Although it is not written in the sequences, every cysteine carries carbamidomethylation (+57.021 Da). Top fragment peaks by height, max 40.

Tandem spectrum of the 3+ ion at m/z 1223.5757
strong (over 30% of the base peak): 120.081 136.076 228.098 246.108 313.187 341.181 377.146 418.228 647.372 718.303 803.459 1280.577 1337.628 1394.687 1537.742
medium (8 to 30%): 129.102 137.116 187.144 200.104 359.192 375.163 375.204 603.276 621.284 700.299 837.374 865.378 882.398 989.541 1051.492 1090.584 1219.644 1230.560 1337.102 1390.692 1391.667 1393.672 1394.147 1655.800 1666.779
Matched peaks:
  418.228 y4
  647.372 y6 +TK
  803.459 y8 +GV
  989.541 y9 +W
  1090.584 y10 +T
  1219.644 y11 +E
  1390.692 y13 +GN
  1537.742 y14 +F
  1280.577 y23++
  1337.102 y24++ +I
  1393.672 y25++ +L
  246.108 b3 +SGT
  359.192 b4 +I
  621.284 b6 +FD
  882.398 b8 +NF
  129.102 y1-H2O
  228.098 b3-H2O
  341.181 b4-H2O
  603.276 b6-H2O
  718.303 b7-NH3
  865.378 b8-NH3
  375.204 internal NFL
  377.146 internal FDN
  120.081 F immonium
  136.076 Y immonium
Assignment: SGTIFDNFLITNDEAYAEEFGNETWGVTKAAEK via the M+1 peak (prob. 0.85)
Bonds covered: 14 of 32
Source protein: Calreticulin (CALR, P27797)
Residues: 323-355
Residues the ladder does not order: S1-T3, F5-D6, N7-F8, T11-E19, G21-N22, G26-V27, T28-K29, A30-K33

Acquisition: Source organism: Homo sapiens. Sample conditions: strain: MCF-7; material: cell lysate; method: SILAC, Q Exactive; silac pair: MCF-7 vs MCF-7 control. Protein cleavage by trypsin. Fragmented using HCD.